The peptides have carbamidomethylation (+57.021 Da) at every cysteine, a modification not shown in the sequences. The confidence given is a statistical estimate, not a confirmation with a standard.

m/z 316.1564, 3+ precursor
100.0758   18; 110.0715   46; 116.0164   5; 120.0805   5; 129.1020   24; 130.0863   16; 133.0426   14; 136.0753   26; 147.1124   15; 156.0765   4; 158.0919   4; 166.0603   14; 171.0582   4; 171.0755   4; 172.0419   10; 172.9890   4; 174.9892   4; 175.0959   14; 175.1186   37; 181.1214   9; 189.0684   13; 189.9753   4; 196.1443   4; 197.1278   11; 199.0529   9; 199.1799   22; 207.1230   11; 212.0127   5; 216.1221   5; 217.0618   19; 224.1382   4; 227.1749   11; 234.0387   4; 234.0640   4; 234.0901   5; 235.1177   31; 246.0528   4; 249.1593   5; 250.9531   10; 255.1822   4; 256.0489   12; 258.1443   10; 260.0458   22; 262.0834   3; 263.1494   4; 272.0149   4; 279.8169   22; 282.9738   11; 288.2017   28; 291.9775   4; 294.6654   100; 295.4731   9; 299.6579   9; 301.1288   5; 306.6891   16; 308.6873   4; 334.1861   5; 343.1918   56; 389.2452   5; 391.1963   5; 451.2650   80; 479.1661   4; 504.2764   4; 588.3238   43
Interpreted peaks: 294.6654 y4^2; 451.2650 y3; 343.1918 y5^2; 110.0715 H immonium; 588.3238 y4; 175.1186 y1; 235.1177 PH internal; 288.2017 y2; 136.0753 Y immonium; 133.0426 a1; 207.1230 PH-28 internal; 301.1288 HY internal; 234.0901 a2; 158.0919 y1-17; 262.0834 b2
Proposed peptide: CTPHYIR [confident, 99%]
PTMs: only the fixed ones
Calculated monoisotopic mass: 945.4491 Da
Error: -1.8 ppm
Share of listed intensity explained: 53%
Bond coverage: 5 of 6
Measured neutral mass: 945.447 Da

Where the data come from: Material from Homo sapiens was analysed. Sample details: material: colorectal tissue, microdissected cells (FFPE); clinical group: adenoma. Protein cleavage by trypsin. The data were collected using HCD fragmentation.